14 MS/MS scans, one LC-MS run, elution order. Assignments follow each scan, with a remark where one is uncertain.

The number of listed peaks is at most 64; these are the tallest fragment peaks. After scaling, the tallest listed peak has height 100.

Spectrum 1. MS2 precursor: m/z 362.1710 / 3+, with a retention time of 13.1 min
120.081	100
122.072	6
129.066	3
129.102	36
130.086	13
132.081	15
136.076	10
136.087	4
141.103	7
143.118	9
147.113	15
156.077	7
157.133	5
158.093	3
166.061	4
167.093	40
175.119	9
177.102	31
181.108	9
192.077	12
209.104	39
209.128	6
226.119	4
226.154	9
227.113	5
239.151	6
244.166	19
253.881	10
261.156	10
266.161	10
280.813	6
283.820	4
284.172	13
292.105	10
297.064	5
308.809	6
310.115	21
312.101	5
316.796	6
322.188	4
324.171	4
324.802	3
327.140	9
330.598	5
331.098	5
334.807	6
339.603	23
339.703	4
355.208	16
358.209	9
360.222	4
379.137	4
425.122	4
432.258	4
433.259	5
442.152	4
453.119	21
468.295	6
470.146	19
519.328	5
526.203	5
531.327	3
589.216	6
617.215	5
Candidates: {"HD(cam)C(cam)FLAHK": 0.30, "H(cam)DC(cam)FLAHK": 0.20, "(cam)-HDC(cam)FLAHK": 0.20}
Localization is not certain.
Measured neutral mass: 1083.491 Da
Peaks accounted for (first sequence): 120.081 = imm F; 129.102 = y1-H2O; 310.115 = b2; 470.146 = b3; 355.208 = y3; 147.113 = y1; 130.086 = y1-NH3; 284.172 = y2; 292.105 = b2-H2O; 266.161 = y2-H2O; 589.216 = a4; 468.295 = y4; 617.215 = b4; 322.188 = internal LAH; 442.152 = a3

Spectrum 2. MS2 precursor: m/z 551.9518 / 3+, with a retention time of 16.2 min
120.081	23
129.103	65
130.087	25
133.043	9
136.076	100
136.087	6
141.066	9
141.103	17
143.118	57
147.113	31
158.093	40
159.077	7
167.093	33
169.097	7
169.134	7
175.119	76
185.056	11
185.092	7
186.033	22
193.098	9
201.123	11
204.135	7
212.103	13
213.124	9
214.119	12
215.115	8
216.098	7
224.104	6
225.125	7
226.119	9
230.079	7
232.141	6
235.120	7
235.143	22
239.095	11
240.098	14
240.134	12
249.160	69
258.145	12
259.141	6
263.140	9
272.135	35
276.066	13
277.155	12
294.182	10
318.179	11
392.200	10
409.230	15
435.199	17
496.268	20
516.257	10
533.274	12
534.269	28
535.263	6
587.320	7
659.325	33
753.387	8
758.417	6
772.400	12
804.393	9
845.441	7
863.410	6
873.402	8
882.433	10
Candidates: {"KPQE(cam)VNELYSPHR": 0.55, "KPQEVNE(cam)LYSPHR": 0.10}
Localization is not certain.
Measured neutral mass: 1652.834 Da
Peaks accounted for (first sequence): 136.076 = imm Y; 175.119 = y1; 158.093 = y1-NH3; 659.325 = y5; 496.268 = y4; 409.230 = y3; 772.400 = y6; 392.200 = y3-NH3; 882.433 = b7; 753.387 = b6; 169.097 = b3-NH3++

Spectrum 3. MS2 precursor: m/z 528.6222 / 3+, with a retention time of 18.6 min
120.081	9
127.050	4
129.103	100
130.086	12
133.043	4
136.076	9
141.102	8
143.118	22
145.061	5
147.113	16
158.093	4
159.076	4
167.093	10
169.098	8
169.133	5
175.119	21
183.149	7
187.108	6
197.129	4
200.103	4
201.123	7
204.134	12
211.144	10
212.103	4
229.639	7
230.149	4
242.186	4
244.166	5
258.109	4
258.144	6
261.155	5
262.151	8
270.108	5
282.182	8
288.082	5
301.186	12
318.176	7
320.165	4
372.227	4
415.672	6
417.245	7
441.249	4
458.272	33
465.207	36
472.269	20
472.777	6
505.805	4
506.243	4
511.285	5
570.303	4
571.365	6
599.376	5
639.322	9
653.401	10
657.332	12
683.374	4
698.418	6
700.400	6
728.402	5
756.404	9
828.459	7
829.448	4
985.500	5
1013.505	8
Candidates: {"(cam)-VREQSVQEIPVSR": 0.35, "VRE(cam)QSVQEIPVSR": 0.35}
Localization is not certain.
Measured neutral mass: 1582.845 Da
Peaks accounted for (first sequence): 129.103 = a1; 458.272 = y4; 175.119 = y1; 657.332 = b5; 211.144 = internal IP; 756.404 = b6; 639.322 = b5-H2O; 169.098 = internal SV-H2O; 262.151 = y2; 1013.505 = b8; 183.149 = internal IP-CO; 828.459 = y7; 229.639 = y4++; 187.108 = internal SV; 700.400 = y6; 169.133 = internal PV-CO; 728.402 = a6; 320.165 = b5-H2O++; 683.374 = y6-NH3; 158.093 = y1-NH3; 570.303 = b4; 258.109 = internal EQ; 197.129 = internal PV; 441.249 = y4-NH3

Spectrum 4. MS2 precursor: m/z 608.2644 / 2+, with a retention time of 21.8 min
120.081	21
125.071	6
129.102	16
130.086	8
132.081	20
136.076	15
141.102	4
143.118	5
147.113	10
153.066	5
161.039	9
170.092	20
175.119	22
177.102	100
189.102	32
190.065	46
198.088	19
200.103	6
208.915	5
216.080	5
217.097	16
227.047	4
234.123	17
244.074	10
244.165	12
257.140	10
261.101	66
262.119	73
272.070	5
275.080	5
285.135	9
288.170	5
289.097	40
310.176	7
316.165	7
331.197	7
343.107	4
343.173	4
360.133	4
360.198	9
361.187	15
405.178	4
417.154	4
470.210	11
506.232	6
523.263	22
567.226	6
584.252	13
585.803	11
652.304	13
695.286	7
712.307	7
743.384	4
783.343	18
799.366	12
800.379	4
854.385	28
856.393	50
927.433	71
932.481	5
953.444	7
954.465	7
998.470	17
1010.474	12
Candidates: {"(cam)-C(cam)AAGFEYGQR": 0.75}
Measured neutral mass: 1214.514 Da
Peaks accounted for: 927.433 = y8; 261.101 = a2; 856.393 = y7; 190.065 = a1; 289.097 = b2; 523.263 = y4; 175.119 = y1; 120.081 = imm F; 998.470 = y9; 136.076 = imm Y; 652.304 = y5; 799.366 = y6; 360.198 = y3; 506.232 = y4-NH3; 200.103 = internal AAG; 417.154 = b4; 360.133 = b3; 343.173 = y3-NH3; 405.178 = internal AGFE

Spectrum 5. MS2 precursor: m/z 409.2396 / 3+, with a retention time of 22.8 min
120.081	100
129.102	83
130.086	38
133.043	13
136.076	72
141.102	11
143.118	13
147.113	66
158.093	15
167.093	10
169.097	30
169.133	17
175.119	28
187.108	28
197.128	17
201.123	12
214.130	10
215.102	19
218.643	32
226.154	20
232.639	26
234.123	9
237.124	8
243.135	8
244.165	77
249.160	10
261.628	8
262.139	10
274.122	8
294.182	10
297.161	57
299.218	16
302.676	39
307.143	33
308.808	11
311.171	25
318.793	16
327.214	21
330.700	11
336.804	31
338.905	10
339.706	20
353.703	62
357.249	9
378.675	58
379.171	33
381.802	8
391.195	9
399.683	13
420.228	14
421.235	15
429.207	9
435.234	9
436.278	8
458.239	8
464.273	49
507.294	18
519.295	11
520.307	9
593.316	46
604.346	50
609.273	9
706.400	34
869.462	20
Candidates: {"(cam)-RIHELYLPK": 0.80}
Measured neutral mass: 1224.697 Da
Peaks accounted for: 129.102 = y1-H2O; 244.165 = y2; 136.076 = imm Y; 147.113 = y1; 353.703 = b5++; 297.161 = b4++; 464.273 = b3; 593.316 = b4; 130.086 = y1-NH3; 706.400 = b5; 232.639 = b3++; 327.214 = b2; 869.462 = b6; 226.154 = y2-H2O; 299.218 = a2; 214.130 = b1; 435.234 = b6++; 357.249 = y3; 520.307 = y4; 436.278 = a3

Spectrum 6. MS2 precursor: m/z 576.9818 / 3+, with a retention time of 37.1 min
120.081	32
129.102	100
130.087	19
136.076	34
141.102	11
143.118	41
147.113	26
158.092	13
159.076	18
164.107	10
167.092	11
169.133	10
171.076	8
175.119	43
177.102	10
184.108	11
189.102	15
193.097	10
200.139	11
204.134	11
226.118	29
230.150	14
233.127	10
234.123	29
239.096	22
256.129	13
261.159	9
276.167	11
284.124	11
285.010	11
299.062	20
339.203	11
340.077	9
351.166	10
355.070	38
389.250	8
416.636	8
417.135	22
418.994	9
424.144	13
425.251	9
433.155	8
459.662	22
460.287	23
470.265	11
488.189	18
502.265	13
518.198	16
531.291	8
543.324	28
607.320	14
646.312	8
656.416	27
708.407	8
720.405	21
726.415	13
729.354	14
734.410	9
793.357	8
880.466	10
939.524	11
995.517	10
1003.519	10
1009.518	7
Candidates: {"KAPQLTSPE(cam)LM(ox)ALTR": 0.75}
Measured neutral mass: 1727.924 Da
Peaks accounted for: 175.119 = y1; 543.324 = y5-CH4SO; 460.287 = y4; 720.405 = y6; 607.320 = y5; 726.415 = b7; 158.092 = y1-NH3; 502.265 = y8++; 276.167 = y2; 200.139 = b2; 470.265 = y8-CH4SO++; 939.524 = y8-CH4SO; 1003.519 = y8; 425.251 = b4; 261.159 = b5-NH3++; 708.407 = b7-H2O; 389.250 = y3; 1009.518 = b9

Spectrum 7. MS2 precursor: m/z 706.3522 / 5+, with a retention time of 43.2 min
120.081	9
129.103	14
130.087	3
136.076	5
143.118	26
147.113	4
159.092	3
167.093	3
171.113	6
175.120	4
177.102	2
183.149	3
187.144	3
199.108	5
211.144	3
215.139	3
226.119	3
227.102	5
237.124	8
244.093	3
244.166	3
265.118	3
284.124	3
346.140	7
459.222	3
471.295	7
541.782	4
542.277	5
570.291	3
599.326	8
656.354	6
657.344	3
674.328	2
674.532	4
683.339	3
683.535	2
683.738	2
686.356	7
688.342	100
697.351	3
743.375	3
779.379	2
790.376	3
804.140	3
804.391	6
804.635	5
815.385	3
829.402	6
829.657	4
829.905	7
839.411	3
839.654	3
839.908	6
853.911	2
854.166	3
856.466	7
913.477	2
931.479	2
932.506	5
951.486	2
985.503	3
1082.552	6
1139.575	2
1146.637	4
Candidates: {"C(cam)KLPTTLELGHC(cam)IIHAENDDKPEGLSPNVNR": 0.60}
Measured neutral mass: 3526.725 Da
Peaks accounted for: 599.326 = y5; 856.466 = y8; 686.356 = y6; 1082.552 = y10; 175.120 = y1; 541.782 = y10++; 985.503 = y9

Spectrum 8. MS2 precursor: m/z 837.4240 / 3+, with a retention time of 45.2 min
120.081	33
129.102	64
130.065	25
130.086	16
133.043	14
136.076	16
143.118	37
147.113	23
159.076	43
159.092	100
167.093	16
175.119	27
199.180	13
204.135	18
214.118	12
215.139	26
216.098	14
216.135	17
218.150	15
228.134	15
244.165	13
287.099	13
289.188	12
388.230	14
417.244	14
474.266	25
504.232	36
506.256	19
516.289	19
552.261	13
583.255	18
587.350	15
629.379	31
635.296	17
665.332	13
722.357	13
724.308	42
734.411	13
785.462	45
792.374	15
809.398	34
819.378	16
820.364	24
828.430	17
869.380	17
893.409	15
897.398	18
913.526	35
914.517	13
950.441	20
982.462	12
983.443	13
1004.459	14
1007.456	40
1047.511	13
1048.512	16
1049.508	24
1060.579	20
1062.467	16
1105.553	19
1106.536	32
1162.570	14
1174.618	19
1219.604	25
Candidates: unassigned
Measured neutral mass: 2509.250 Da

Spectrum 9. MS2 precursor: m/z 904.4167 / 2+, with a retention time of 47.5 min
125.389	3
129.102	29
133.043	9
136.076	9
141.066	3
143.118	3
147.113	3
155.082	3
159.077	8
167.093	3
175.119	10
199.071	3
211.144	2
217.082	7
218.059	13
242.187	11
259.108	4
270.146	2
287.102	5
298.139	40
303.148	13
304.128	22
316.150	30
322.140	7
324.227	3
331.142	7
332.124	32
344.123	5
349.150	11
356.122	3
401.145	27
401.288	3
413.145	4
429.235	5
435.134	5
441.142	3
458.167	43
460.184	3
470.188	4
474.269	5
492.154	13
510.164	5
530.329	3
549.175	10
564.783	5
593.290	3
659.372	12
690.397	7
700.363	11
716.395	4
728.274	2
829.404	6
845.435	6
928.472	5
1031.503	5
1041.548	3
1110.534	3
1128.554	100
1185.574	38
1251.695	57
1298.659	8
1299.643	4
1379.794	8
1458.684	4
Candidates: {"E(cam)YC(cam)GIPGEADEELLR": 0.60, "(cam)-EYC(cam)GIPGEADEELLR": 0.10}
Localization is not certain.
Measured neutral mass: 1806.819 Da
Peaks accounted for (first sequence): 1128.554 = y10; 332.124 = b2-H2O; 492.154 = b3-H2O; 659.372 = y5; 175.119 = y1; 549.175 = b4-H2O; 136.076 = imm Y; 133.043 = imm C(cam); 1298.659 = y12; 159.077 = a1; 331.142 = internal C(cam)GI; 322.140 = a2; 845.435 = y7; 1031.503 = y9; 564.783 = y10++; 510.164 = b3; 1458.684 = y13; 470.188 = internal PGEAD; 530.329 = y4; 401.288 = y3; 1110.534 = y10-H2O

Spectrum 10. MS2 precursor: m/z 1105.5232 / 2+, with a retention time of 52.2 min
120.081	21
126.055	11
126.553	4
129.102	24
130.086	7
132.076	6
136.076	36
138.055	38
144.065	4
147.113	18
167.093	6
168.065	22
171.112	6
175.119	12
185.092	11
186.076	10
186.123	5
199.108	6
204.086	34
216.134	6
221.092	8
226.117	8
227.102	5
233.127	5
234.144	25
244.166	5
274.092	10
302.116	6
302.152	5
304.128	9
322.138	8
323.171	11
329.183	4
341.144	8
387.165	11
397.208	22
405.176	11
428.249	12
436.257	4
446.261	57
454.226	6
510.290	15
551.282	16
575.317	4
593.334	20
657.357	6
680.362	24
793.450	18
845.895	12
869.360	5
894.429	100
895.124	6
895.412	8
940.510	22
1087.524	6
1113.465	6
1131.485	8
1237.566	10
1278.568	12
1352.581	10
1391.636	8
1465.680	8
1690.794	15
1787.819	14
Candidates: {"YGTTPPQLDAD(cam)SSYFLYSK": 0.65}
Measured neutral mass: 2209.032 Da
Peaks accounted for: 894.429 = y15++; 136.076 = imm Y; 234.144 = y2; 129.102 = y1-H2O; 397.208 = y3; 120.081 = imm F; 147.113 = y1; 551.282 = internal PPQLD; 1690.794 = y14; 510.290 = y4; 1787.819 = y15; 845.895 = y14++; 405.176 = b4-H2O; 323.171 = internal PPQ; 1237.566 = y10; 1352.581 = y11; 304.128 = b3-H2O; 1465.680 = y12; 221.092 = b2; 226.117 = internal PQ; 322.138 = b3; 130.086 = y1-NH3; 216.134 = y2-H2O; 454.226 = internal PQLD; 657.357 = y5; 199.108 = internal TP; 171.112 = internal TP-CO; 436.257 = internal PPQL

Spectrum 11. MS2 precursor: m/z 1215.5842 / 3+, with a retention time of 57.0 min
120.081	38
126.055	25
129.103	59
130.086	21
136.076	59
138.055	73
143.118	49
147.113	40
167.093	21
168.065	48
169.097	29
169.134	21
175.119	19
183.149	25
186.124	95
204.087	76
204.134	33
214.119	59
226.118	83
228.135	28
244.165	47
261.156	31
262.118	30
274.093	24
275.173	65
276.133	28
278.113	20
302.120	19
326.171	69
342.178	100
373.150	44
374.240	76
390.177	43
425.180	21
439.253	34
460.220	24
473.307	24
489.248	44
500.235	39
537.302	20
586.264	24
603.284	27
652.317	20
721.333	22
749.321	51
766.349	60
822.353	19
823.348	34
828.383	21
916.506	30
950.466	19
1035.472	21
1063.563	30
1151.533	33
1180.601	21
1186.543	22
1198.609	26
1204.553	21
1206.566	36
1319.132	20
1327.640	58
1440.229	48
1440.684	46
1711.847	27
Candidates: {"NVQFNYPQPSVTDVTQN(deam)SFHNYFGGSEIVVAGK": 0.60, "NVQFNYPQPSVTDVTQ(deam)NSFHNYFGGSEIVVAGK": 0.10, "NVQFNYPQPSVTDVTQNSFHN(deam)YFGGSEIVVAGK": 0.10}
Localization is not certain.
Measured neutral mass: 3643.731 Da
Peaks accounted for (first sequence): 342.178 = b3; 186.124 = a2; 226.118 = internal PQ; 374.240 = y4; 275.173 = y3; 766.349 = b6; 136.076 = imm Y; 129.103 = y1-H2O; 214.119 = b2; 1327.640 = y25++; 749.321 = b6-NH3; 489.248 = b4; 390.177 = internal QFN; 147.113 = y1; 500.235 = internal PSVTD; 120.081 = imm F; 204.134 = y2; 1063.563 = y11; 262.118 = internal FN; 916.506 = y10; 228.135 = internal VQ; 276.133 = internal QF; 1711.847 = y16; 603.284 = b5; 586.264 = b5-NH3; 473.307 = y5; 130.086 = y1-NH3; 425.180 = internal FNY; 1319.132 = y25-NH3++; 278.113 = internal NY

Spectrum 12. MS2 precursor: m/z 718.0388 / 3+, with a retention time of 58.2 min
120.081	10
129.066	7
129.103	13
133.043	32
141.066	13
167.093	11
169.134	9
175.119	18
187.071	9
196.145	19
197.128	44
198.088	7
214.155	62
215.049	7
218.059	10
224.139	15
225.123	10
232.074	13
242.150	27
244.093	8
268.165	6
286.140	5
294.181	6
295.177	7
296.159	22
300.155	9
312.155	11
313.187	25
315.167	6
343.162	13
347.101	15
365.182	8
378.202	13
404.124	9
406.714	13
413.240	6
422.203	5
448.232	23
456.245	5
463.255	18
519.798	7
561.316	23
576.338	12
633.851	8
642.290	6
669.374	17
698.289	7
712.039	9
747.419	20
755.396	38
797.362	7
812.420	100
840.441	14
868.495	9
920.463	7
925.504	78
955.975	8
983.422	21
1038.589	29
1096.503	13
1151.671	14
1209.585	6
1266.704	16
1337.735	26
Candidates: {"QLAC(cam)GEGVADLIIGH(cam)LC(cam)IR": 0.90}
Mods: carbamidomethylation on C4, carbamidomethylation on H15 and carbamidomethylation on C17; Share of listed intensity explained: 81%; Measured neutral mass: 2151.095 Da
Peaks accounted for: 812.420 = y6; 925.504 = y7; 214.155 = a2; 755.396 = y5; 133.043 = imm C(cam); 1038.589 = y8; 242.150 = b2; 1337.735 = y11; 313.187 = b3; 561.316 = y4; 448.232 = y3; 296.159 = b3-NH3; 983.422 = b10-H2O; 747.419 = y13++; 175.119 = y1; 463.255 = y7++; 669.374 = y11++; 1266.704 = y10; 347.101 = internal C(cam)GE; 224.139 = b2-H2O; 1151.671 = y9; 840.441 = y15++; 232.074 = internal AC(cam); 406.714 = y6++; 378.202 = y5++; 343.162 = internal GEGV; 1096.503 = b11-H2O; 576.338 = y9++; 225.123 = b2-NH3; 218.059 = internal C(cam)G; 187.071 = internal GE; 712.039 = precursor-H2O+++; 300.155 = internal ADL; 404.124 = internal C(cam)GEG; 633.851 = y10++; 244.093 = internal GEG; 955.975 = y17++; 519.798 = y8++; 295.177 = b3-H2O; 920.463 = y16++; 698.289 = b7-H2O; 797.362 = b8-H2O; 413.240 = internal ADLI; 1209.585 = b12-H2O; 286.140 = internal EGV

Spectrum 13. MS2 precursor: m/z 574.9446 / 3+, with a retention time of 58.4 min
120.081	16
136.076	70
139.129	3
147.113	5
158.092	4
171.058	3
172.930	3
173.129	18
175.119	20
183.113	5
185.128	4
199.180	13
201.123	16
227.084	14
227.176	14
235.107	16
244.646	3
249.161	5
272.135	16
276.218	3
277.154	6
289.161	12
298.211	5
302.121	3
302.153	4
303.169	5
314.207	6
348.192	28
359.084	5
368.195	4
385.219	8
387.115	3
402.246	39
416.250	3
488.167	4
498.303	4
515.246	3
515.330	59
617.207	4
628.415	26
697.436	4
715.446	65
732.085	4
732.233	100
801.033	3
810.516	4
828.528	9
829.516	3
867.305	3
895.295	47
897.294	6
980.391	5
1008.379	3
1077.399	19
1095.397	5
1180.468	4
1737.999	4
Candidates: {"(fo)-MPC(cam)AEDYLSLILNR": 0.90}
Mods: formylation on the N-terminus and carbamidomethylation on C3; Share of listed intensity explained: 79%; Measured neutral mass: 1721.812 Da
Peaks accounted for: 732.233 = b6; 136.076 = imm Y; 715.446 = y6; 515.330 = y4; 895.295 = b7; 402.246 = y3; 628.415 = y5; 175.119 = y1; 1077.399 = b9-H2O; 173.129 = internal LS-CO; 201.123 = internal LS; 272.135 = y2-NH3; 227.176 = internal LI; 199.180 = internal LI-CO; 289.161 = y2; 828.528 = y7; 385.219 = y3-NH3; 277.154 = internal YL; 314.207 = internal LSL; 249.161 = internal YL-CO; 980.391 = a8; 183.113 = internal LS-H2O; 158.092 = y1-NH3; 488.167 = b4; 697.436 = y6-H2O; 617.207 = b5; 810.516 = y7-H2O; 498.303 = y4-NH3; 1008.379 = b8; 867.305 = a7

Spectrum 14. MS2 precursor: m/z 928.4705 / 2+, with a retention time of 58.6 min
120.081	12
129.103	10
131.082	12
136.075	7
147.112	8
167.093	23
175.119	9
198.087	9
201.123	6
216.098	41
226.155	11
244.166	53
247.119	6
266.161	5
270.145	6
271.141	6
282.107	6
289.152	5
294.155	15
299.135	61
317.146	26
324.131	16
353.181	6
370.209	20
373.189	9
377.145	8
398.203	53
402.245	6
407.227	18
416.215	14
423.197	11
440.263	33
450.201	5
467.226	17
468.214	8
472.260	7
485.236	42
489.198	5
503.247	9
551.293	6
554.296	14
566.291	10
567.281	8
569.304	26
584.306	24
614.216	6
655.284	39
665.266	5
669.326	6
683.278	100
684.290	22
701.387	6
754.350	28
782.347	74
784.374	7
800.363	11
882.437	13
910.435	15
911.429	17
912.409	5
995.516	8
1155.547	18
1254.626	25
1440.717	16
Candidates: {"(cam)-TGTVSVVC(cam)LVNDFYPK": 0.75}
Measured neutral mass: 1854.926 Da
Peaks accounted for: 299.135 = b3-H2O; 398.203 = b4-H2O; 244.166 = y2; 485.236 = b5-H2O; 216.098 = b2; 317.146 = b3; 1254.626 = y10; 584.306 = b6-H2O; 407.227 = y3; 1155.547 = y9; 1440.717 = y12; 554.296 = y4; 416.215 = b4; 882.437 = y7; 120.081 = imm F; 131.082 = a1; 226.155 = y2-H2O; 129.103 = y1-H2O; 373.189 = internal VC(cam)L; 503.247 = b5; 198.087 = b2-H2O; 377.145 = internal NDF; 995.516 = y8; 147.112 = y1; 136.075 = imm Y; 472.260 = internal VVC(cam)L; 669.326 = y5; 701.387 = b7; 201.123 = internal TV; 289.152 = a3

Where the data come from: Protein digestion was performed with trypsin. Spectra were acquired by HCD fragmentation; the instrument was Q Exactive HF.